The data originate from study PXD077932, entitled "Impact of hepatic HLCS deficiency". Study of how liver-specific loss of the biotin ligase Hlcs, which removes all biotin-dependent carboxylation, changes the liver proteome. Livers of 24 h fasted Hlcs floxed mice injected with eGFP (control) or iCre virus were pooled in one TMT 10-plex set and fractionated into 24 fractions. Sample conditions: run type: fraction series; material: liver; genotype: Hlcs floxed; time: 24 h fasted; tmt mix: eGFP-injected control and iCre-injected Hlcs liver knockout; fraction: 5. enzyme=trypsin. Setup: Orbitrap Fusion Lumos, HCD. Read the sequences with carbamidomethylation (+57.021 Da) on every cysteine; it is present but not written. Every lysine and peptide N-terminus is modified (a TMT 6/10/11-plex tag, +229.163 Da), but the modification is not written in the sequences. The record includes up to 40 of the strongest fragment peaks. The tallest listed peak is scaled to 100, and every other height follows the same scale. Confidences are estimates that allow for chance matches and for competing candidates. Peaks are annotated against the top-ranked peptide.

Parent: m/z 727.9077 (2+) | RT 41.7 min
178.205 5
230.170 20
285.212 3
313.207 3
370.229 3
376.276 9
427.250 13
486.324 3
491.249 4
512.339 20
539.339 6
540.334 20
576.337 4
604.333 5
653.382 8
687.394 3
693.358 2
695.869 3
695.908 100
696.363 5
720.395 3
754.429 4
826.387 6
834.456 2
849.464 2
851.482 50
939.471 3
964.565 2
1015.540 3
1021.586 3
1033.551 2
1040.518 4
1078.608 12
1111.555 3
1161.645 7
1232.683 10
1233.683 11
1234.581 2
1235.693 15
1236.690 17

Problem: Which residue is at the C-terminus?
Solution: K = lysine.

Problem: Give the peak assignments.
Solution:
  230.170 intact tag
  370.229 b2-CH4SO
  376.276 y1
  427.250 b3-CH4SO
  491.249 b3
  539.339 y2
  540.334 b4-CH4SO
  576.337 a4
  604.333 b4
  653.382 y3
  695.908 p-CH4SO^2+
  754.429 y4
  834.456 y5-NH3
  851.482 y5
  964.565 y6
  1015.540 b8-CH4SO
  1021.586 y7
  1078.608 y8

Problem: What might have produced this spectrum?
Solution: M(ox)GGIPTNYK
Certainty: 0.99